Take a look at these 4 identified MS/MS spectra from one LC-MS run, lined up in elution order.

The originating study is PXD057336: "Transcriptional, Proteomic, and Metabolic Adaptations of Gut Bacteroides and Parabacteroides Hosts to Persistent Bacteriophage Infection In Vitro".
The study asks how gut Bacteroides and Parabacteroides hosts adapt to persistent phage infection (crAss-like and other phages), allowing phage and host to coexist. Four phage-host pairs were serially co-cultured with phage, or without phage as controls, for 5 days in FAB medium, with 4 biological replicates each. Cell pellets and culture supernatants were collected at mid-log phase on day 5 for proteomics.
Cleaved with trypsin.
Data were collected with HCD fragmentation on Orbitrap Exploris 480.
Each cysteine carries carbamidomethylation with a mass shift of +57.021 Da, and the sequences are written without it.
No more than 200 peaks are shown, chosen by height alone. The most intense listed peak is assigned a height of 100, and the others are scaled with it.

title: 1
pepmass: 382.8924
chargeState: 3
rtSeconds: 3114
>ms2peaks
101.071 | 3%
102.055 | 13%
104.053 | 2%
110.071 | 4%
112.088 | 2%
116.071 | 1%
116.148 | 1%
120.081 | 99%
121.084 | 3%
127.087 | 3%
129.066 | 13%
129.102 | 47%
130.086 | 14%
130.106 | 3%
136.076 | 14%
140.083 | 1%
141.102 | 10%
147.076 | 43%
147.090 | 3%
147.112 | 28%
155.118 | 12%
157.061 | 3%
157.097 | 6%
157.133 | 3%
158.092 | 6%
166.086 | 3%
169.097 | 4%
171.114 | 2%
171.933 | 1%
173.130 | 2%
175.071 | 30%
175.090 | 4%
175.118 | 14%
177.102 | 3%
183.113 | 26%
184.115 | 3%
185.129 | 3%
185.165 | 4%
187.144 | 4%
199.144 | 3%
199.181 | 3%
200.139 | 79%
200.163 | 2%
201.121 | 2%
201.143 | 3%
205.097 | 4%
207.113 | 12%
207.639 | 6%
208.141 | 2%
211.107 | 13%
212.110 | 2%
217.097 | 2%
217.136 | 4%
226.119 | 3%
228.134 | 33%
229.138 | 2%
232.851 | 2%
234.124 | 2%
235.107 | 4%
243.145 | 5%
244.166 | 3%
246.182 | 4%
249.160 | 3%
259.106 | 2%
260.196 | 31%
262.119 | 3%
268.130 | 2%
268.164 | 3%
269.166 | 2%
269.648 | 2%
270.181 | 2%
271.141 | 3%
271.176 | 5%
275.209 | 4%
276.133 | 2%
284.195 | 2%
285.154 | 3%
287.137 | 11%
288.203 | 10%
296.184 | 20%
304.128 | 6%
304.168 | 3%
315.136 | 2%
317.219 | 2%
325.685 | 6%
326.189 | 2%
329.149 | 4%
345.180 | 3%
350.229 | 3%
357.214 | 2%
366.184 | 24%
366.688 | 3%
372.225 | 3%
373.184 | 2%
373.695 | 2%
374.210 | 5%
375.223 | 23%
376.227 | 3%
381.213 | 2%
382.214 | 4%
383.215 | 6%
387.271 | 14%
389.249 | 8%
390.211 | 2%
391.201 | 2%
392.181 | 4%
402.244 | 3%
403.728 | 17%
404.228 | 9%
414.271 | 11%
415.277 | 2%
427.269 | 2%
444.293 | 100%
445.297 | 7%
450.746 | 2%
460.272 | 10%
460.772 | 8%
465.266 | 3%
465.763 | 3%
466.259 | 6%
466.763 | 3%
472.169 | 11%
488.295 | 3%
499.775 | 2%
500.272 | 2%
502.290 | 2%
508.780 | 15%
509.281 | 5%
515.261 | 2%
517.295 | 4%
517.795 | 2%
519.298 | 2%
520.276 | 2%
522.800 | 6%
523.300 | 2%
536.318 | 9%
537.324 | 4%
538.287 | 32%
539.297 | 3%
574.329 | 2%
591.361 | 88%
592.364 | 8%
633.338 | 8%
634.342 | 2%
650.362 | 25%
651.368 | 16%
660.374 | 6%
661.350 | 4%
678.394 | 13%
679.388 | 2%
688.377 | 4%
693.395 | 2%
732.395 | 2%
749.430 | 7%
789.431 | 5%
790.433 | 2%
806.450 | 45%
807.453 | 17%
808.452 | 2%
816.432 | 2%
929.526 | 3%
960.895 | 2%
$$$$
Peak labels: y1 = 147.112; y2 = 275.209; y3 = 389.249; y4 = 536.318; y5 = 650.362; y5^2 = 325.685; y6 = 749.430; y6^2 = 375.223; y7 = 806.450; y7^2 = 403.728; y8^2 = 460.272; y9^2 = 517.295; b2 = 228.134; y1-18 = 129.102; y1-17 = 130.086; y3-17 = 372.225; y4-17 = 519.298; y5-17 = 633.338; y6-17 = 732.395; y7-17 = 789.431; y9-17^2 = 508.780; b2-17 = 211.107; b4-17 = 381.213; a2 = 200.139; IGV internal = 270.181; GVN internal = 271.141; NIG internal = 285.154; FNK internal = 390.211; imm F = 120.081; imm F isotope = 121.084; y1-18 isotope = 130.106; a2 isotope = 201.143; b2-17 isotope = 212.110; b2 isotope = 229.138; y5^2 isotope = 326.189; y7^2 isotope = 404.228; y8^2 isotope = 460.772; y9-17^2 isotope = 509.281; y9^2 isotope = 517.795; y4 isotope = 537.324; y5-17 isotope = 634.342; y5 isotope = 651.368; y7-17 isotope = 790.433; y7 isotope = 807.453; y7 2nd isotope = 808.452
Sequence: LNIGVNFNKK [0.99]
Modifications: none; Precursor mass error: -0.3 ppm; Cleavages seen: 9 of 9; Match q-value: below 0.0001; Residues whose order the peaks leave open: none

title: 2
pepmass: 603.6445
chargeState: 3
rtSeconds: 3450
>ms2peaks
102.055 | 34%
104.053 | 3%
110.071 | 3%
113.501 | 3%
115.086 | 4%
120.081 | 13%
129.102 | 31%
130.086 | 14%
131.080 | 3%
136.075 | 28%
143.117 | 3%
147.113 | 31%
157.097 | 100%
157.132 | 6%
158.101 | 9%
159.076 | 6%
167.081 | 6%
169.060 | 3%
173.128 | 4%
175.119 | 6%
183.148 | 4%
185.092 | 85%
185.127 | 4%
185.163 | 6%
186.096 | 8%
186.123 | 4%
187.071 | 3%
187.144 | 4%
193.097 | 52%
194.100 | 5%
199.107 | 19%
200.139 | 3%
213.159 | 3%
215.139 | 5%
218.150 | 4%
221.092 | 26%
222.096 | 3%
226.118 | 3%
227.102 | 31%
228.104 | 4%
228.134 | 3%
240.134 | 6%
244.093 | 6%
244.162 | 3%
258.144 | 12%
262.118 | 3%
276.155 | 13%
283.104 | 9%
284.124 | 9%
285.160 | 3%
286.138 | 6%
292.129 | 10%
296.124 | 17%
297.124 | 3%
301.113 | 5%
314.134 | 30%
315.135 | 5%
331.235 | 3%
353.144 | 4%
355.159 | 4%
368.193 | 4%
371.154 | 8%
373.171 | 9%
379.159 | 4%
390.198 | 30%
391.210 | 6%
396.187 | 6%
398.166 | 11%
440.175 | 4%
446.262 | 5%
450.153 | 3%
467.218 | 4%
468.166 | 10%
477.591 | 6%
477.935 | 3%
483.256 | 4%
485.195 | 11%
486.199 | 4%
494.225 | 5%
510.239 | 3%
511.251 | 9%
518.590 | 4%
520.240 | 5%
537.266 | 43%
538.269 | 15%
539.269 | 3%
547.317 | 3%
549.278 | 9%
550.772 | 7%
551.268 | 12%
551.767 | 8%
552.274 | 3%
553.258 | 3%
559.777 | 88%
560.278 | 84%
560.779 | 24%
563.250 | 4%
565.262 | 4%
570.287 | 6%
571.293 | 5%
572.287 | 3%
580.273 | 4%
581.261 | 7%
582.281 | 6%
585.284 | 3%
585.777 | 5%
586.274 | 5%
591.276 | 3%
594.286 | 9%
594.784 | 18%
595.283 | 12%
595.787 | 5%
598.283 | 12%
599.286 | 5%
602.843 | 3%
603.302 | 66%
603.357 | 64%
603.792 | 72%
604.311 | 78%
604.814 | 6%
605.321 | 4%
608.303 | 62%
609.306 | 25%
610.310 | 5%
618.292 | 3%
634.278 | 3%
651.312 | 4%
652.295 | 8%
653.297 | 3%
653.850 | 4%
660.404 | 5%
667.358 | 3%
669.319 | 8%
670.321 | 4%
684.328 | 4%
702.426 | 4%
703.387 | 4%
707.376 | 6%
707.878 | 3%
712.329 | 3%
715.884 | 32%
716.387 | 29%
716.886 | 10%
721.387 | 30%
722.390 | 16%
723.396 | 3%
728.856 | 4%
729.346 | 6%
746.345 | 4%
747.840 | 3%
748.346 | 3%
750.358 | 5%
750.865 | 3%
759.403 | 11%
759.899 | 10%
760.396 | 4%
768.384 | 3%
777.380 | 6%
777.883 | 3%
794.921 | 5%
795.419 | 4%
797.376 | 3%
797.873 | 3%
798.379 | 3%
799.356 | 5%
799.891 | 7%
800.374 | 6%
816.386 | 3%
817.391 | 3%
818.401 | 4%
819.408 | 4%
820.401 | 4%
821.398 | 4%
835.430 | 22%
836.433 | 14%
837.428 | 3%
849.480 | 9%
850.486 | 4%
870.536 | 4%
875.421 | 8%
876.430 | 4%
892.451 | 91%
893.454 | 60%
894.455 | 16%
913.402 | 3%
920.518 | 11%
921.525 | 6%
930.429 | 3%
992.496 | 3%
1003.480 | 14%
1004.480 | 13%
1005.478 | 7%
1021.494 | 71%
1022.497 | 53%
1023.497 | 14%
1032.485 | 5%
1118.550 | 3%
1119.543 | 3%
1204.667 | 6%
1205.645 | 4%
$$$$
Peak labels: y1 = 147.113; y2 = 218.150; y3 = 331.235; y7 = 849.480; y8 = 920.518; y11 = 1204.667; y12^2 = 667.358; y13^2 = 715.884; y14^2 = 759.403; y15^2 = 794.921; b2 = 221.092; b3 = 292.129; b4 = 379.159; y1-18 = 129.102; y1-17 = 130.086; y2-18 = 200.139; y13-17^2 = 707.376; a2 = 193.097; imm E = 102.055; imm F = 120.081; imm Y = 136.075; a2 isotope = 194.100; b2 isotope = 222.096; y13-17^2 isotope = 707.878; y13^2 isotope = 716.387; y13^2 2nd isotope = 716.886; y14^2 isotope = 759.899; y14^2 2nd isotope = 760.396; y15^2 isotope = 795.419; y7 isotope = 850.486; y8 isotope = 921.525
Sequence: GYASPEGNLAFNEKLAK [0.99]
Modifications: none; Precursor mass error: +0.7 ppm; Cleavages seen: 10 of 16; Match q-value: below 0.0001; Residues whose order the peaks leave open: G1-Y2, G7-L9, F11-K14

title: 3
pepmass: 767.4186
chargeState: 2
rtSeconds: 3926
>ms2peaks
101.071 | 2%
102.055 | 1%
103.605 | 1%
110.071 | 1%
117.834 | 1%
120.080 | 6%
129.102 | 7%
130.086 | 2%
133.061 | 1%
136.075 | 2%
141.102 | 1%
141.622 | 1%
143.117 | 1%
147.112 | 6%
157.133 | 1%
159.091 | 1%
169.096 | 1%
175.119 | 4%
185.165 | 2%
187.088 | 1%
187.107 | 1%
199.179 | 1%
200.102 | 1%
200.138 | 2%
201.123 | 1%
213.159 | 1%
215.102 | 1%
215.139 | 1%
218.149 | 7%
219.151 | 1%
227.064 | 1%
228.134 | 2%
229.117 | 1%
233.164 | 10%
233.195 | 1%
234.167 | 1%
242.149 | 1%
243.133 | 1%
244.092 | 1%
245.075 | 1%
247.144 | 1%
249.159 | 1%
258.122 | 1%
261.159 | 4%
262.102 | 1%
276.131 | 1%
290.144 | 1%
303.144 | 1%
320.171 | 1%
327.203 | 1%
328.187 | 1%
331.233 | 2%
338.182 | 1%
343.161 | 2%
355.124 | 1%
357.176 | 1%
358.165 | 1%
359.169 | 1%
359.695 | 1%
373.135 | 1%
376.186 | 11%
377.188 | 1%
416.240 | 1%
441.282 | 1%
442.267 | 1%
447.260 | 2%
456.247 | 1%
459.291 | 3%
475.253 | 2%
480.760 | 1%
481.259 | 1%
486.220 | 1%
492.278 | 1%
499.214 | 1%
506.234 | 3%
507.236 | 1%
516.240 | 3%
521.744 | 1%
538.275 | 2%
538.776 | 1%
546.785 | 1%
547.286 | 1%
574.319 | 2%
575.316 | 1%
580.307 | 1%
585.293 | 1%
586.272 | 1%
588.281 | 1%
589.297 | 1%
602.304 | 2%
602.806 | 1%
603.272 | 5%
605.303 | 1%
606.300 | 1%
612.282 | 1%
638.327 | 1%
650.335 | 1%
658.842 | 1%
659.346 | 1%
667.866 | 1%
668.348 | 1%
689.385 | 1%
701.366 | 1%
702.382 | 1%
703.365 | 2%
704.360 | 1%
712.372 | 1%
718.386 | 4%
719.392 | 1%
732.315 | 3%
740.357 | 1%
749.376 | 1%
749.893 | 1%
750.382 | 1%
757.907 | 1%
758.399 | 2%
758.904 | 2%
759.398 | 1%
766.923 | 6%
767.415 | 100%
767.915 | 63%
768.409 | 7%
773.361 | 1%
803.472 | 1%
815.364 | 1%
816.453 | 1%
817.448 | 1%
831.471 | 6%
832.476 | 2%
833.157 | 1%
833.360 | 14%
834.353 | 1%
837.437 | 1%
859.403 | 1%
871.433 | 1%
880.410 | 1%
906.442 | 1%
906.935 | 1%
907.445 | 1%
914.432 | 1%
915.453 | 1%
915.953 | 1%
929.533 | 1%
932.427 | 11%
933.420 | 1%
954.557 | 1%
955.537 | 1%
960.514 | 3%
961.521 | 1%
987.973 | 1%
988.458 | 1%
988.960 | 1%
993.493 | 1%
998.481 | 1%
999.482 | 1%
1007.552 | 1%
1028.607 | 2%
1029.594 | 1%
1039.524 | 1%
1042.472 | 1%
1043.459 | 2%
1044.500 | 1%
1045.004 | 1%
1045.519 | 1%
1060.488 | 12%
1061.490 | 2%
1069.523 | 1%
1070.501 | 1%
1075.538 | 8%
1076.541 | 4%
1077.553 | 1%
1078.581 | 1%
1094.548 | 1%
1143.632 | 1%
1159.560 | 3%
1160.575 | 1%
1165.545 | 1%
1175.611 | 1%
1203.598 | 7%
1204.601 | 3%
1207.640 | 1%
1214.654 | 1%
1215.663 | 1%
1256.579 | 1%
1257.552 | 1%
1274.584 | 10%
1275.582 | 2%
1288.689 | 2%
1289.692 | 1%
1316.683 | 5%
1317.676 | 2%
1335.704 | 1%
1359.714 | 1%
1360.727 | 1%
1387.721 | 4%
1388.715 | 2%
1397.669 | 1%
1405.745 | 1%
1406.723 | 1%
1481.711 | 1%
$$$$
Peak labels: y1 = 147.112; y2 = 218.149; y3 = 331.233; y4 = 459.291; y5 = 574.319; y6 = 703.365; y8 = 929.533; y10 = 1143.632; y11 = 1214.654; b2 = 320.171; b4 = 506.234; b5 = 605.303; b6 = 718.386; b6^2 = 359.695; b7 = 831.471; b7^2 = 416.240; b8 = 960.514; b8^2 = 480.760; b9 = 1075.538; b9^2 = 538.275; b10 = 1203.598; b10^2 = 602.304; b11 = 1316.683; b11^2 = 658.842; b12 = 1387.721; y1-18 = 129.102; y1-17 = 130.086; y2-18 = 200.138; y2-17 = 201.123; y4-18 = 441.282; y4-17 = 442.267; b2-17 = 303.144; b5-17 = 588.281; b6-17 = 701.366; b11-17^2 = 650.335; a7 = 803.472; a10 = 1175.611; a11 = 1288.689; p-17^2 = 758.904; p^2 = 767.415; DVL internal = 328.187; EDQ-18 internal = 355.124; DQL internal = 357.176; EDQ internal = 373.135; IEDQ internal = 486.220; imm Q = 101.071; imm E = 102.055; imm Y = 136.075; y2 isotope = 219.151; b8^2 isotope = 481.259; b4 isotope = 507.236; b9^2 isotope = 538.776; b10^2 isotope = 602.806; b11^2 isotope = 659.346; b6 isotope = 719.392; p^2 isotope = 767.915; b7 isotope = 832.476; b8 isotope = 961.521; b9 isotope = 1076.541; b9 2nd isotope = 1077.553; b10 isotope = 1204.601; y11 isotope = 1215.663; a11 isotope = 1289.692; b11 isotope = 1317.676; b12 isotope = 1388.715
Sequence: YRADVLIEDQLAK [0.99]
Modifications: none; Precursor mass error: +1.8 ppm; Cleavages seen: 11 of 12; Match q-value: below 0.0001; Residues whose order the peaks leave open: Y1-R2

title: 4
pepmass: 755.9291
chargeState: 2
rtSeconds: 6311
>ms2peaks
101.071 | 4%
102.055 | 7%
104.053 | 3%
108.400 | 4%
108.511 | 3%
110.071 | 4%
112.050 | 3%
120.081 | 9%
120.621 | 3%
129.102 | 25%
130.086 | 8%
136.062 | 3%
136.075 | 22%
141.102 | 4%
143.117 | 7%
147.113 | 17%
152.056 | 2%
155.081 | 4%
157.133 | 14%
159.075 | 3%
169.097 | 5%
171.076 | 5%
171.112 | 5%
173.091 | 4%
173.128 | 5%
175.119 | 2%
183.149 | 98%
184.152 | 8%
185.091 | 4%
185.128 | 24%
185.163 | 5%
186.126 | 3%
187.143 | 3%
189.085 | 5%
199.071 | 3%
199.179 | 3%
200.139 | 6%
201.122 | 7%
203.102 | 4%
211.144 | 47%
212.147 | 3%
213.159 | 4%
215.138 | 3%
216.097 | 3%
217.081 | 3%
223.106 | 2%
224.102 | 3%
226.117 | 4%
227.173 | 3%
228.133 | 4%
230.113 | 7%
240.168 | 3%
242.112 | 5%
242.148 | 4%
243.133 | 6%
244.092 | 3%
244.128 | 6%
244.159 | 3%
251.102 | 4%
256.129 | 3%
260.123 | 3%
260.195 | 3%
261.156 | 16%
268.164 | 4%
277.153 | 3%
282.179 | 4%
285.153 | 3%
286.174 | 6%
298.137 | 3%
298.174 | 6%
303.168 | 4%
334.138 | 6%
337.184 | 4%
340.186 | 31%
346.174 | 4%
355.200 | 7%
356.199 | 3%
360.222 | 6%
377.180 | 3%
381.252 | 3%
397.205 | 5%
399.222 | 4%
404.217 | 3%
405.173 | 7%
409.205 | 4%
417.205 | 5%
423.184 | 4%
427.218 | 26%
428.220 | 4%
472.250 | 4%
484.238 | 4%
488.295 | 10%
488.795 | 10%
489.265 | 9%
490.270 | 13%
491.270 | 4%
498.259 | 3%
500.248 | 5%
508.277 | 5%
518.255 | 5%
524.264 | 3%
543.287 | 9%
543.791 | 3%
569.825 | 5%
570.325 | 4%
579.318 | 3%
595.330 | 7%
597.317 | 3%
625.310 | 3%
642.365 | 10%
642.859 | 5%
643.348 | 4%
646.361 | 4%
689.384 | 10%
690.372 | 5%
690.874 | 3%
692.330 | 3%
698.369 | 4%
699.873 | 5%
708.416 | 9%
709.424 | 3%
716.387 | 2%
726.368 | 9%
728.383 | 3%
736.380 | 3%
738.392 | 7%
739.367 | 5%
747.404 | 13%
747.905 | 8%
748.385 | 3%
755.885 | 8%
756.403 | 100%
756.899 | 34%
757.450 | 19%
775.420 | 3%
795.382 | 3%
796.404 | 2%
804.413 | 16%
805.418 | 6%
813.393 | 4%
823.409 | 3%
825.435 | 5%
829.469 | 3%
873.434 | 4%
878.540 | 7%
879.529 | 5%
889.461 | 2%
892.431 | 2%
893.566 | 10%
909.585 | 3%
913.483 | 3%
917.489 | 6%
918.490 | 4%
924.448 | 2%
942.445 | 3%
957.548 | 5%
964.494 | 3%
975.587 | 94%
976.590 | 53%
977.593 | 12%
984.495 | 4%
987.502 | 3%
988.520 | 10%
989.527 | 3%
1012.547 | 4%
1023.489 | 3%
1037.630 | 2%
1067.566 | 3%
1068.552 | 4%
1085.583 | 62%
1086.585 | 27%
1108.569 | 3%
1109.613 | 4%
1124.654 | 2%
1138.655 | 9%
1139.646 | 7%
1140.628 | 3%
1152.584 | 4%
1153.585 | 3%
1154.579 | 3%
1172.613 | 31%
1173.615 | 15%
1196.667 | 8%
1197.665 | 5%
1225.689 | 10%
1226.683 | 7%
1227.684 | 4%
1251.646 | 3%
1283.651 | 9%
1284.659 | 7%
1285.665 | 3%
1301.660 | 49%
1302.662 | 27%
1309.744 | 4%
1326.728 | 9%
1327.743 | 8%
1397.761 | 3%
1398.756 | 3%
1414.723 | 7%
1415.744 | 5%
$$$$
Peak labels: y1 = 147.113; y2 = 260.195; y6 = 708.416; y8 = 878.540; y9 = 975.587; y9^2 = 488.295; y10 = 1138.655; y10^2 = 569.825; y11 = 1225.689; y12 = 1326.728; y13 = 1397.761; b2 = 185.128; b3 = 286.174; b12 = 1251.646; y1-18 = 129.102; y1-17 = 130.086; y13-18^2 = 690.372; b3-18 = 268.164; b4-18 = 355.200; b5-18 = 518.255; a2 = 157.133; p-17^2 = 747.404; ATS-18 internal = 242.112; ATS internal = 260.123; SYPG internal = 405.173; ATSY internal = 423.184; imm F = 120.081; imm Y = 136.075; y9^2 isotope = 488.795; y10^2 isotope = 570.325; y13-18^2 isotope = 690.874; y6 isotope = 709.424; p-17^2 isotope = 747.905; y9 isotope = 976.590; y9 2nd isotope = 977.593; y11 isotope = 1226.683; y11 2nd isotope = 1227.684; y13 isotope = 1398.756
Sequence: IATSYPGILSTFLK [0.99]
Modifications: none; Precursor mass error: -0.4 ppm; Cleavages seen: 9 of 13; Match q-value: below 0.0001; Source protein: ATP phosphoribosyltransferase (hisG, A0A6N2SX52); Residues whose order the peaks leave open: G7-I8, L9-F12